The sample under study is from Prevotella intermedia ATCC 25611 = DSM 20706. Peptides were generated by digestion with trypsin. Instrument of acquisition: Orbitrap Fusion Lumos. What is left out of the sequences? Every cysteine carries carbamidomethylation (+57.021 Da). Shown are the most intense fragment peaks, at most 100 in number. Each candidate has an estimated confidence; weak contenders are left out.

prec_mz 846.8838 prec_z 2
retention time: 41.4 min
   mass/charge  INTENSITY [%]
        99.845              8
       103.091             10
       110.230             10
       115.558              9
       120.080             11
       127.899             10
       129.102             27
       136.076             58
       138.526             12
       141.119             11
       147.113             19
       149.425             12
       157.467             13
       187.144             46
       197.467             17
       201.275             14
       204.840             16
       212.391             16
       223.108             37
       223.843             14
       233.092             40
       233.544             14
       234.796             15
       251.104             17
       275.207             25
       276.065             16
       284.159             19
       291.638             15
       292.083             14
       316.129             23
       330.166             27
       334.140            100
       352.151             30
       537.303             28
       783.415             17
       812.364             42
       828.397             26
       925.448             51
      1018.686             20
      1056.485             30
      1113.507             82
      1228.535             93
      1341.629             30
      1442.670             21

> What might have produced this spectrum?
YSTLDGMLCDFDKK (confident)

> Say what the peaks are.
120.080 imm. F; 129.102 y1-H2O; 136.076 imm. Y; 147.113 y1; 223.108 a2; 233.092 b2-H2O; 251.104 b2; 275.207 y2; 276.065 internal-CD; 330.166 internal-TLD; 334.140 b3-H2O; 352.151 b3; 537.303 y4; 812.364 y6; 925.448 y7; 1056.485 y8; 1113.507 y9; 1228.535 y10; 1341.629 y11; 1442.670 y12